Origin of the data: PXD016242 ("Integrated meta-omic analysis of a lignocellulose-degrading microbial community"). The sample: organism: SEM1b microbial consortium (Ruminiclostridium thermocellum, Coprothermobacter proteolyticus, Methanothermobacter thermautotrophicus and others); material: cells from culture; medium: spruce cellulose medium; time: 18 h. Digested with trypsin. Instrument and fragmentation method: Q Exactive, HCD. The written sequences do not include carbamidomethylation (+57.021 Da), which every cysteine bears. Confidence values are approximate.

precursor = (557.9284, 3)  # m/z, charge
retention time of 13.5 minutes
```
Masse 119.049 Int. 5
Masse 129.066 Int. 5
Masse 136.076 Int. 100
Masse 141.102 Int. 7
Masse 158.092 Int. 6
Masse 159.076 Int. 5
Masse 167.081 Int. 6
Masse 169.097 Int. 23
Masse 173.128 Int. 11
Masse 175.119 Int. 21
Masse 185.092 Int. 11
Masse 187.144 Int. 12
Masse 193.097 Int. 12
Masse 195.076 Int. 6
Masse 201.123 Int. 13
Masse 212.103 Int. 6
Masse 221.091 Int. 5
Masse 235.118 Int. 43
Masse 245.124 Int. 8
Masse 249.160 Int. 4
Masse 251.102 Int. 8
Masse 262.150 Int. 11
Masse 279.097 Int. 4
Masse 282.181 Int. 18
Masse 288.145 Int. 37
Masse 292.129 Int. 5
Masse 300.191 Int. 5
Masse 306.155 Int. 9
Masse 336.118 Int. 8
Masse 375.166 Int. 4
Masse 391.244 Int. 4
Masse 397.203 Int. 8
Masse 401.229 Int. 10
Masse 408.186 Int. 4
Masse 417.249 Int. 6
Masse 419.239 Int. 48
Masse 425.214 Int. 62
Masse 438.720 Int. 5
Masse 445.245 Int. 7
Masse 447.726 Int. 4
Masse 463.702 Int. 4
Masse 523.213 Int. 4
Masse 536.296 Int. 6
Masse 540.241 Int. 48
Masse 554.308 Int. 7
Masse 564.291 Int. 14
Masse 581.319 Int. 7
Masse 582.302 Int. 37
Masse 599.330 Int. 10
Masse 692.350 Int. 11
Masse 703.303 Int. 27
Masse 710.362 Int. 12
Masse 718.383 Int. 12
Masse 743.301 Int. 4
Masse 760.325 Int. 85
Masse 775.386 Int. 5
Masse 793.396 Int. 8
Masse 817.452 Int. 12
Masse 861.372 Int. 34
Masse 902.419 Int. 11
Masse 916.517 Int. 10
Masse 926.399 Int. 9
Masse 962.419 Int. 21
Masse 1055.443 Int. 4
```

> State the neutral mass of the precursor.
Computed: 1670.763 Da. Method: (m/z − 1.00728) × 3.

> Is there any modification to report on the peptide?
The answer is no.

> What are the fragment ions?
136.076 immonium Y; 141.102 int. PA-CO; 158.092 y1-NH3; 159.076 int. TG; 169.097 int. PA; 175.119 y1; 193.097 int. GY-CO; 221.091 int. GY; 235.118 b2; 245.124 y2-NH3; 251.102 int. YS; 262.150 y2; 279.097 int. YD; 282.181 int. PAL; 288.145 b3-H2O; 292.129 int. YQ; 306.155 b3; 336.118 int. GYD; 391.244 a4; 397.203 b7-H2O++; 401.229 b4-H2O; 408.186 y3-NH3; 419.239 b4; 425.214 y3; 445.245 int. PALY; 447.726 b8-H2O++; 523.213 y4-NH3; 540.241 y4; 554.308 a5; 564.291 b5-H2O; 582.302 b5; 692.350 b6-H2O; 703.303 y5; 710.362 b6; 743.301 y6-NH3; 760.325 y6; 793.396 b7-H2O; 861.372 y7; 962.419 y8

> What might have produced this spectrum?
HPALYQTTGYDYSR [0.99]

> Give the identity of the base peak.
You are looking at immonium Y at m/z 136.076, which corresponds to the immonium ion of tyrosine.

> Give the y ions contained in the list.
y1, y2, y3, y4, y5, y6, y7 and y8.

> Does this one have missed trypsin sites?
No missed cleavages.

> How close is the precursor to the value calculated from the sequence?
The error is -3.3 ppm relative to the theoretical m/z of 557.9302.